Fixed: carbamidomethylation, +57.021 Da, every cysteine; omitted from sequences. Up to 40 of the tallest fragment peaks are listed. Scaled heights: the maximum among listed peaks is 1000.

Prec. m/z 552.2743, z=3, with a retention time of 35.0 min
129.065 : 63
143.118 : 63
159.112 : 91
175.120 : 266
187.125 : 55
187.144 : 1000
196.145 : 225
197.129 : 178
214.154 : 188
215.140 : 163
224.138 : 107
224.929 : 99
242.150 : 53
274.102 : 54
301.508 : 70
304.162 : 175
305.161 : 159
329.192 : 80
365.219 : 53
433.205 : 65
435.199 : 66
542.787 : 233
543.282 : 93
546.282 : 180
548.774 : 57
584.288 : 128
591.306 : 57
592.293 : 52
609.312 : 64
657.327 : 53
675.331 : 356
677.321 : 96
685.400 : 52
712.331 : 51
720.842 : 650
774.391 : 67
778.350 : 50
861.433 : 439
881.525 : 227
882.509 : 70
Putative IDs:
* TLSGEATSLADYRDR (probable, 90%)
Mods: none | Elemental formula: C68H111N21O27 | Explained intensity: 49% | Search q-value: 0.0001 | Precursor neutral mass: 1653.801 Da | Order not shown by the fragments: T1-L2, G4-E5, T7-D11, Y12-D14
Fragment annotation: 175.120 [y1], 609.312 [y4], 305.161 [y4²⁺], 548.774 [y9²⁺], 584.288 [y10²⁺], 677.321 [y12²⁺], 720.842 [y13²⁺], 215.140 [b2], 591.306 [y4-H2O], 778.350 [y6-NH3], 712.331 [y13-NH3²⁺], 197.129 [b2-H2O], 187.144 [a2], 274.102 [internal-SGE], 435.199 [internal-DYR]

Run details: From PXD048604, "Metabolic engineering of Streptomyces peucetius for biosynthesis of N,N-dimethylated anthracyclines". Origin (species): Streptomyces peucetius subsp. caesius. The digesting enzyme was trypsin. Spectra were acquired by HCD fragmentation; the instrument was Q Exactive HF.